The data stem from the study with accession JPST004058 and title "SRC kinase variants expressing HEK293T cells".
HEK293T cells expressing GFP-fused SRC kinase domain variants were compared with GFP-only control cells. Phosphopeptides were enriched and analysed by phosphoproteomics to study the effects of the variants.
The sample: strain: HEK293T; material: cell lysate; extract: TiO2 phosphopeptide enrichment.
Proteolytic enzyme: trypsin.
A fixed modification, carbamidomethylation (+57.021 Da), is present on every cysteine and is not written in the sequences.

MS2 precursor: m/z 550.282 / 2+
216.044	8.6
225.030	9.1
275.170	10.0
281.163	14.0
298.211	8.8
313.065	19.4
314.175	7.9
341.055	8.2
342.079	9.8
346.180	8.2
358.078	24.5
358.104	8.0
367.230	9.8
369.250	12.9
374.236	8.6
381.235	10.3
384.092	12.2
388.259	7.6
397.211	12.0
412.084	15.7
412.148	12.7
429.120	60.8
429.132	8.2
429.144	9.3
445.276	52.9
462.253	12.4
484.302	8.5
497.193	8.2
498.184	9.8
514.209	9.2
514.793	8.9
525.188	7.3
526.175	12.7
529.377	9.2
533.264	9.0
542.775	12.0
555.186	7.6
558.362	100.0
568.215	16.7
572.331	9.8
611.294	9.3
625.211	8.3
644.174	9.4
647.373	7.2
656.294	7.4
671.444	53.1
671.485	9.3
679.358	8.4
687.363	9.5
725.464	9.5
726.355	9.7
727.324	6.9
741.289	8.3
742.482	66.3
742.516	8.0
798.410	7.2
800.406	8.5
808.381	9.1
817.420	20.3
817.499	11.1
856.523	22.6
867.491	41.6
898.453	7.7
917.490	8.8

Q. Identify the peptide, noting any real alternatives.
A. Y[Phospho]NALLAVQK
Certainty: near certain

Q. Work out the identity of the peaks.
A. 216.044 is a1; 275.170 is y2; 298.211 is internal ALL; 341.055 is b2-17; 358.078 is b2; 369.250 is internal ALLA; 374.236 is y3; 412.084 is b3-17; 429.120 is b3; 445.276 is y4; 558.362 is y5; 671.444 is y6; 725.464 is y7-17; 742.482 is y7; 856.523 is y8

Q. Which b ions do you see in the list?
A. b2 and b3.

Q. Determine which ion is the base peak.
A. The ion y5 accounts for m/z 558.362: the last 5 residues (LAVQK), charge 1+.

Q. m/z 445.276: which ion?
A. m/z 445.276 is due to y4, that is, the last 4 residues (AVQK), charge 1+.

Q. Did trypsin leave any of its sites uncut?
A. None present.